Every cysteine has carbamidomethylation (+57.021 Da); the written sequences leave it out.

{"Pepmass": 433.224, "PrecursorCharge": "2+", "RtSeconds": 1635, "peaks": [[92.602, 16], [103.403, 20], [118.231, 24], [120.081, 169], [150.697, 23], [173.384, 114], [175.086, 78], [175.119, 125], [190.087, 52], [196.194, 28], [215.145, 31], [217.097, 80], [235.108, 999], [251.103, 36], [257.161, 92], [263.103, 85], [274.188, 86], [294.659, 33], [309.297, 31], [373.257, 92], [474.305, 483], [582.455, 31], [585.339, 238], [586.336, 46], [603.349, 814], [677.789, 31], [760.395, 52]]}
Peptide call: DFETVVR
Match probability: 99%
PTMs: none | Calculated monoisotopic mass: 864.4341 Da | Share of listed intensity explained: 81% | From protein: Zeta-carotene-forming phytoene desaturase (carA2, A0A0D8FYS7) | Residues: 414-420 | Species: Ferrimicrobium acidiphilum
Peak assignments: 120.081 is F immonium; 175.119 is y(1); 235.108 is a(2); 257.161 is y(2)-NH3; 263.103 is b(2); 274.188 is y(2); 373.257 is y(3); 474.305 is y(4); 585.339 is y(5)-H2O; 603.349 is y(5)

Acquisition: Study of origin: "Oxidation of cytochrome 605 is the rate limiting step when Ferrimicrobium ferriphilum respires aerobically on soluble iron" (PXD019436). The sample under study is from Ferrimicrobium acidiphilum DSM 19497. Conditions of this sample: strain: DSM 19497; material: cells. Cleavage enzyme: trypsin. The peptide ions were fragmented by HCD; the mass spectrometer was Orbitrap Fusion.